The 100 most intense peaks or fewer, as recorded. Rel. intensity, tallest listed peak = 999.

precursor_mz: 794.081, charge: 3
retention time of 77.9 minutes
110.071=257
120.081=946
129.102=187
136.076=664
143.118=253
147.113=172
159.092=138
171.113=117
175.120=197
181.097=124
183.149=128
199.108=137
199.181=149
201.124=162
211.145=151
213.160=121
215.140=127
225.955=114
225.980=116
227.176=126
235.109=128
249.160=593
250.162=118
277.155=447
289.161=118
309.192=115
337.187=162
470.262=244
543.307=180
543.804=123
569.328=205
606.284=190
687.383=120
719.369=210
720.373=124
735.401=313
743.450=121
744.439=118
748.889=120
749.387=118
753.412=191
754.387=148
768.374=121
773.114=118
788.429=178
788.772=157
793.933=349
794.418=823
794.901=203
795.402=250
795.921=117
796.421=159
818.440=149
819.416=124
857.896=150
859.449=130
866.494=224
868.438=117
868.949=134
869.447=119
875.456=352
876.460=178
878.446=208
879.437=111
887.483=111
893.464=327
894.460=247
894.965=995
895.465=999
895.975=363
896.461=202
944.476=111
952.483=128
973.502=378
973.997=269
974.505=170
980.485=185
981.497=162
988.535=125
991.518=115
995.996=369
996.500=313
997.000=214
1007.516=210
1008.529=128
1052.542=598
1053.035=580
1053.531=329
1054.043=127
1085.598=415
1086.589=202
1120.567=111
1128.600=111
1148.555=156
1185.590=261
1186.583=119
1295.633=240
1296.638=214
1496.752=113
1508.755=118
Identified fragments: no assignments
Candidate: no reliable match
Precursor neutral mass: 2379.221 Da

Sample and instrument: The sample analysed here came from Scophthalmus maximus. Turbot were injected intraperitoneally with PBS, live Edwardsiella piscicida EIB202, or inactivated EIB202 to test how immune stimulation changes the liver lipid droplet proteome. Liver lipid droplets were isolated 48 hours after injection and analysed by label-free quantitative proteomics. Conditions of this sample: material: liver lipid droplets; time: 48 hours post-injection; treatment: PBS injection (control). Proteins were cut into peptides with trypsin. Mass spectrometer Q Exactive HF, fragmentation HCD.